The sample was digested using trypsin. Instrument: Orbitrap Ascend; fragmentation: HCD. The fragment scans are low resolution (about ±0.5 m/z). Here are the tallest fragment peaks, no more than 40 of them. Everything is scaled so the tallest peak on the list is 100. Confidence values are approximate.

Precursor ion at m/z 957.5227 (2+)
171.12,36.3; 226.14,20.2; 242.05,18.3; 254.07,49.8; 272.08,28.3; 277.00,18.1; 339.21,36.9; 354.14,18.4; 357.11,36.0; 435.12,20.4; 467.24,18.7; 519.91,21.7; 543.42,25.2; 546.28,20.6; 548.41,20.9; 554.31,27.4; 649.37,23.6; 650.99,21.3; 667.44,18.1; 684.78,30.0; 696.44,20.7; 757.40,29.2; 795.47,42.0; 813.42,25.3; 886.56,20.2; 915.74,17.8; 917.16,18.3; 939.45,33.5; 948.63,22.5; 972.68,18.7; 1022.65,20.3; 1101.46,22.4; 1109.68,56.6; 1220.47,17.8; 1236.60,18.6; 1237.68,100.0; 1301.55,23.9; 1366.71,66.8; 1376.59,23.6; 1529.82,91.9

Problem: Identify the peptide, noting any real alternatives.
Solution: IGTIYEGASNIQLNTIAK(+8.01), confident, 99%

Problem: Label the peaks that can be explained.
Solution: 171.12 b2; 226.14 y2; 254.07 b3-H2O; 272.08 b3; 339.21 y3; 546.28 y10-H2O++; 548.41 b5; 554.31 y5; 649.37 a6 or y6-H2O; 667.44 y6; 795.47 y7; 948.63 precursor-H2O++; 1022.65 y9; 1101.46 b11-H2O; 1109.68 y10; 1237.68 y12; 1366.71 y13; 1529.82 y14

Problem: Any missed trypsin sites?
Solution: None.

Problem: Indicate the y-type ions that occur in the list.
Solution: y2, y3, y5, y6, y7, y9, y10, y12, y13 and y14.